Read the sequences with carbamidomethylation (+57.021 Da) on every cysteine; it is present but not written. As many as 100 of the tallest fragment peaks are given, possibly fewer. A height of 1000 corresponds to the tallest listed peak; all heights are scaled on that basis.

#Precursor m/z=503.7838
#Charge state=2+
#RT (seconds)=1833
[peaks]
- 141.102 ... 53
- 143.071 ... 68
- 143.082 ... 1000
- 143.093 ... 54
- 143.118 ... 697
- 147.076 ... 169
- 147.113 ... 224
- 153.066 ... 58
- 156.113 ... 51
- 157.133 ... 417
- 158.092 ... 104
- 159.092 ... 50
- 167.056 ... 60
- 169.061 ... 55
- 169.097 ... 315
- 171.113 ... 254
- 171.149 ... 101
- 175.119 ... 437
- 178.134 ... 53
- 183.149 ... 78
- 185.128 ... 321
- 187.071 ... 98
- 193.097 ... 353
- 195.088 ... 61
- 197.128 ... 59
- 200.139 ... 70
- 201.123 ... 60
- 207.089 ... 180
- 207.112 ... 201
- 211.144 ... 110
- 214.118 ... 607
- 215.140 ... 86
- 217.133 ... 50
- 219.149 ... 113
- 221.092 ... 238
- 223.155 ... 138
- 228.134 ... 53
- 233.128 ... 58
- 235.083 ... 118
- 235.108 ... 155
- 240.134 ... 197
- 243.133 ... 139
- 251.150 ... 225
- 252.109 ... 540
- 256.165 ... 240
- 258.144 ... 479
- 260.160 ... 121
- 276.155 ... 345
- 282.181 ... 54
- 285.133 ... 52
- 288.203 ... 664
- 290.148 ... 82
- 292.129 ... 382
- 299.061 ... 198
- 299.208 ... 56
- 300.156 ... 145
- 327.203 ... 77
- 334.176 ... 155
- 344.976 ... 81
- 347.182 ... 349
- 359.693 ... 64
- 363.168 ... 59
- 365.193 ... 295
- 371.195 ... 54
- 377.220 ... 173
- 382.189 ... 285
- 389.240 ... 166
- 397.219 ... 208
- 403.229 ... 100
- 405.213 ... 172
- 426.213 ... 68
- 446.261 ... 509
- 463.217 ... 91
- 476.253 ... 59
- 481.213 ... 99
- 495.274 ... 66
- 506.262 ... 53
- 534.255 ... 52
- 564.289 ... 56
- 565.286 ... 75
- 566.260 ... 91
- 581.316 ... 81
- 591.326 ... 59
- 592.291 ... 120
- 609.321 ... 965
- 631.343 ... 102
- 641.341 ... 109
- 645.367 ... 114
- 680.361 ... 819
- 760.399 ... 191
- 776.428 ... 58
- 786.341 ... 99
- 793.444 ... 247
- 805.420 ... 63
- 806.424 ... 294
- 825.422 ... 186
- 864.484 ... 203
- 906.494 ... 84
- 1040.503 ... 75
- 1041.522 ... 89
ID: AAALAYGLEK (prob. 0.99)
Mods: none
Molecular formula: C46H75N11O14
Calculated monoisotopic mass: 1005.5495 Da
Precursor mass error: +3.5 ppm
Source protein: Iron-sulfur cluster biogenesis chaperone, mitochondrial (MMYC01_204400, A0A175WA11)
Measured neutral mass: 1005.553 Da
Order not fixed by the main ion series: none
What each peak is: b2 = 143.082; y1 = 147.113; b3 = 214.118; AAL internal = 256.165; y2-H2O = 258.144; y2 = 276.155; AYG internal = 292.129; a4 = 299.208; GLE internal = 300.156; b4 = 327.203; YGL internal = 334.176; y3 = 389.240; LAYG internal = 405.213; y4 = 446.261; YGLE internal = 463.217; p-NH3++ = 495.274; y5 = 609.321; y6 = 680.361; y7 = 793.444; y8 = 864.484

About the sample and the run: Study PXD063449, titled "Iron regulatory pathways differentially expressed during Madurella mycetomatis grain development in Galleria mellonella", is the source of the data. Biological source: Madurella mycetomatis. Madurella mycetomatis grain formation was studied in a Galleria mellonella larval infection model by transcriptomics. Sample conditions: strain: MM55; material: mycelia; treatment: iron limitation; time: 7 days; medium: iron-deplete yeast nitrogen base with glucose and glutamine, pH 6.5; extract: SDS lysate, FASP tryptic digest. The sample was digested using trypsin. MS instrument: Q Exactive | fragmentation: HCD.